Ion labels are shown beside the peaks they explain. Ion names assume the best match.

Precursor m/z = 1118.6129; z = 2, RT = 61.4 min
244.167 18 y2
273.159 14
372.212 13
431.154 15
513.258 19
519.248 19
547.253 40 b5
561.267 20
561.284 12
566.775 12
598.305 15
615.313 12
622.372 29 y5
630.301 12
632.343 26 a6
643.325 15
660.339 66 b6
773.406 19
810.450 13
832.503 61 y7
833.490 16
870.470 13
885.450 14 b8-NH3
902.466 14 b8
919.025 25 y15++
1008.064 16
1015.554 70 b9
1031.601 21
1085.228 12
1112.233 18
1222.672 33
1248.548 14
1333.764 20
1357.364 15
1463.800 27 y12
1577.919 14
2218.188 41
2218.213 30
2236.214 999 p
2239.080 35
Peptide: VANDFIIEIFNQPIHLQPK
Match confidence: 0.99
Other candidates: none
Molecular formula: C105H162N26O28; Bond coverage: 9 of 18; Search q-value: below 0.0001

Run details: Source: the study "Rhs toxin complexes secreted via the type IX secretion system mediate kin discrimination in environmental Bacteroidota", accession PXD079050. Biological source: Chryseobacterium nematophagum. Conditions of this sample: material: culture supernatant (secreted proteins); time: overnight culture; extract: TCA precipitation. Proteins were digested with trypsin. Note that the instrument was timsTOF HT.